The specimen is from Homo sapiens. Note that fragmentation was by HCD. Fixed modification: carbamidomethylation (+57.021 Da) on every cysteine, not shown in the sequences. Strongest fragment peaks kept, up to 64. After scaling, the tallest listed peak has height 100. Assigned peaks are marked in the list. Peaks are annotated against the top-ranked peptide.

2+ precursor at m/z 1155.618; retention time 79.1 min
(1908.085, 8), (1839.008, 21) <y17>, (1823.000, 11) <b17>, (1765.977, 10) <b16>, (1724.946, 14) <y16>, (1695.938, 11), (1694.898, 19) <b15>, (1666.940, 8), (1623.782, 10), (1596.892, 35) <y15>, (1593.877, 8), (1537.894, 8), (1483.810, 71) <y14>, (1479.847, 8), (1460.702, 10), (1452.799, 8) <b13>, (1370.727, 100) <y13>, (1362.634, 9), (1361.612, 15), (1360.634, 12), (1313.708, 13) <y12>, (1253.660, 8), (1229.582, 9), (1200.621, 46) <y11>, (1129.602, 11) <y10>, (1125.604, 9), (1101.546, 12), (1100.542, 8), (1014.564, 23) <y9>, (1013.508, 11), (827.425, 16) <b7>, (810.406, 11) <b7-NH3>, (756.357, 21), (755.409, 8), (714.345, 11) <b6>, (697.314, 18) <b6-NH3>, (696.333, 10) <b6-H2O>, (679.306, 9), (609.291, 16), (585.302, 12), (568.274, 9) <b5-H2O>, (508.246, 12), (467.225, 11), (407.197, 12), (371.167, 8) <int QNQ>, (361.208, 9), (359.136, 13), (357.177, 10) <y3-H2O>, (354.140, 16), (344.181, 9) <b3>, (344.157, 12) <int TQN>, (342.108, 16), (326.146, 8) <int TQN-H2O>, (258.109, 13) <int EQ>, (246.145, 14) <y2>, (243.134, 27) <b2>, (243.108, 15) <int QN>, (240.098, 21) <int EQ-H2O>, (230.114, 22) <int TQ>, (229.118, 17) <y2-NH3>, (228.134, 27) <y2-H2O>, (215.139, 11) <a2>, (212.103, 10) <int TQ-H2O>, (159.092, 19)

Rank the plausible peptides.
* IETQNQLLGIADRLEAGLEQV - 99%